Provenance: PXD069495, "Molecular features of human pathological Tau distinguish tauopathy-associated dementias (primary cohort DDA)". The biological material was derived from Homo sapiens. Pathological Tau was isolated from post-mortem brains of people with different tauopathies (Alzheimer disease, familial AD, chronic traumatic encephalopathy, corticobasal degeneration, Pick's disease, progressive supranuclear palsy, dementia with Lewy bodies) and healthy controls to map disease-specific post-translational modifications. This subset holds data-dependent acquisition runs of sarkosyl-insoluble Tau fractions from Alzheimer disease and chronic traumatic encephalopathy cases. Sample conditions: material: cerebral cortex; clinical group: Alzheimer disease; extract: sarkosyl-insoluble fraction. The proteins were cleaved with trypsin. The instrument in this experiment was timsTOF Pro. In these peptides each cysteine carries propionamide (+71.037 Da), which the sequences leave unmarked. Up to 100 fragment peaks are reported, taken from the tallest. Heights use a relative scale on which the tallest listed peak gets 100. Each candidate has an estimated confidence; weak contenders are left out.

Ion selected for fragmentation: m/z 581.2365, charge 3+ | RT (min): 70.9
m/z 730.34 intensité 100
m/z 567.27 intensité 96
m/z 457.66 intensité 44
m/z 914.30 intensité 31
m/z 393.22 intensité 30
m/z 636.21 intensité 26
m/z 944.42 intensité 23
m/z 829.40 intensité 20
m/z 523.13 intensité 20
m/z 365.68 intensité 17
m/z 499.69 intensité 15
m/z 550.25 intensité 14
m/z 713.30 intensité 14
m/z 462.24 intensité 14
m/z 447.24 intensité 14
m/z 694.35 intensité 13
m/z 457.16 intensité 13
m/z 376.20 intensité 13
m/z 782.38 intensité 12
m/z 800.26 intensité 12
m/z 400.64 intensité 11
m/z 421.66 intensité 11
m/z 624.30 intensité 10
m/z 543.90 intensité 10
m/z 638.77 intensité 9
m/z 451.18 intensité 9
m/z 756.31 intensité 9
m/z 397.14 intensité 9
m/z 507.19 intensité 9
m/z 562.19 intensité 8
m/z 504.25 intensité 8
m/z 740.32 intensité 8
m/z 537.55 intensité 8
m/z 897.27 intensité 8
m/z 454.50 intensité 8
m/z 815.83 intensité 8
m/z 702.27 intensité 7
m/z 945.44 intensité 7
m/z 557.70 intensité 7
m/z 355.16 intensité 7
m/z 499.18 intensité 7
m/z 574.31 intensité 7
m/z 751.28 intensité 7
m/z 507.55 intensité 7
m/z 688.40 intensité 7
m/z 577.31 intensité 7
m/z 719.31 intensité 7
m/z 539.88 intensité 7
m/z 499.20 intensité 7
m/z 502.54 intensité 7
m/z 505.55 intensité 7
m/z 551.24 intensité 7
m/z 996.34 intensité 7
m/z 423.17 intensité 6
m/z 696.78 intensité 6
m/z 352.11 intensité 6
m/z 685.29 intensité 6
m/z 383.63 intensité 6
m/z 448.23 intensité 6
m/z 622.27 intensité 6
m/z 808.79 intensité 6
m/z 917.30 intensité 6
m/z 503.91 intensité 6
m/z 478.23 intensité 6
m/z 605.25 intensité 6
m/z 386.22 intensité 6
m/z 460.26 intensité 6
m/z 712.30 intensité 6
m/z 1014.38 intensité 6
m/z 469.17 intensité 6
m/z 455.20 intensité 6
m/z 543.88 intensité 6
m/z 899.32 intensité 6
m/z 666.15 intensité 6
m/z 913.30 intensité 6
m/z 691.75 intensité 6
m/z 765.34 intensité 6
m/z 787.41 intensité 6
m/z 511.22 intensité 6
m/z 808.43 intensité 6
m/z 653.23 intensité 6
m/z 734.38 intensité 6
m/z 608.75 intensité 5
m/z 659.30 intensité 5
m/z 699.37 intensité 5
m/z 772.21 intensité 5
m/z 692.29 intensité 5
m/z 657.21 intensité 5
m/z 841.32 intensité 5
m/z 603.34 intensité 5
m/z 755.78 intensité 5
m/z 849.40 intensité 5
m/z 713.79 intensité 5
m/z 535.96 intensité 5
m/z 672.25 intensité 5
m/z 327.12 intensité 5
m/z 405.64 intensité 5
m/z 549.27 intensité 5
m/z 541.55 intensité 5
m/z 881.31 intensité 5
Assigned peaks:
  365.68 y5 2+
  376.20 y3-NH3
  393.22 y3
  549.27 y4-H2O
  550.25 y4-NH3
  567.27 y4
  713.30 y5-NH3
  730.34 y5
  829.40 y6
  913.30 b7
  944.42 y7
Call: NPQELYDVYCFAR plus an iron(III) ion in place of three protons (+52.911 Da), site not determined (confidence 0.40)
Precursor neutral mass: 1740.688 Da